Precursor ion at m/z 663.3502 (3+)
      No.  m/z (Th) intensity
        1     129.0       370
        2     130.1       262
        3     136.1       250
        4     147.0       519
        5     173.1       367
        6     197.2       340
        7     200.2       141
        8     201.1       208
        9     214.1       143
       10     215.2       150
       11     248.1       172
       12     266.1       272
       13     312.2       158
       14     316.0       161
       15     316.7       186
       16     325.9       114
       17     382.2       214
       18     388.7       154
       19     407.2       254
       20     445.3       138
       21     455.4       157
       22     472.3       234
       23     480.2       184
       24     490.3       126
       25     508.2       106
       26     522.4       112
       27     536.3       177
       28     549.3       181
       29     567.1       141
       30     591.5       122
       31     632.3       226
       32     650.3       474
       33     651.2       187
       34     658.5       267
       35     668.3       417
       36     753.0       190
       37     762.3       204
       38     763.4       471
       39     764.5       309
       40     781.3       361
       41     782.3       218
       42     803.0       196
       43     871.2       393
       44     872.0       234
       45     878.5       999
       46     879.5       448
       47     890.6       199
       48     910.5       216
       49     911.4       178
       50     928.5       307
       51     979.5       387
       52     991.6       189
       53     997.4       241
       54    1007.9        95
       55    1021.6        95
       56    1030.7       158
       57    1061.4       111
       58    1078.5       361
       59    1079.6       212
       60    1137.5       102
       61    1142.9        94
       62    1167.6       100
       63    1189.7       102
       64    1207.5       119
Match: HQTLSTLESIDVQEFIK, 99%
Modifications: none | Molecular formula: C88H142N22O30 | Mass error: +1.3 ppm | Cleavages seen: 12 of 16 | Protein match: Cadherin 18 (Cdh18, E9Q9Q6) | Species: Mus musculus | Precursor neutral mass: 1987.029 Da | Order not fixed by the main ion series: H1-Q2, T3-L4, V12-Q13, F15-I16
Peaks accounted for:
y1 147.0
y3 407.2
y4 536.3
y6 763.4
y7 878.5
y8 991.6
y9 1078.5
y10 1207.5
b2 266.1
b4 480.2
b5 567.1
b6 668.3
b7 781.3
b8 910.5
b9 997.4
y1-H2O 129.0
b2-H2O 248.1
b6-H2O 650.3
b9-H2O++ 490.3
y6++ or b7-H2O++ 382.2
b6-H2O iso1 651.2
b7 iso1 782.3
y7 iso1 879.5
y9 iso1 1079.6

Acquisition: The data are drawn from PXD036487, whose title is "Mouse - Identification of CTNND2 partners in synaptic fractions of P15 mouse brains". Source organism: Mus musculus. The study seeks binding partners of the synaptic protein CTNND2 (delta-catenin) in developing synapses. Synaptic membrane fractions from postnatal day 15 mouse brains were immunoprecipitated with an anti-CTNND2 antibody or control rabbit IgG, and the bound proteins were identified by LC-MS/MS. Sample details: strain: Swiss; material: brain synaptic membrane fraction; time: postnatal day 15. Cleaved with trypsin. Tandem mass spectra were obtained on Orbitrap Fusion by means of HCD fragmentation. Low-resolution MS/MS; allow 0.5 m/z on fragment masses.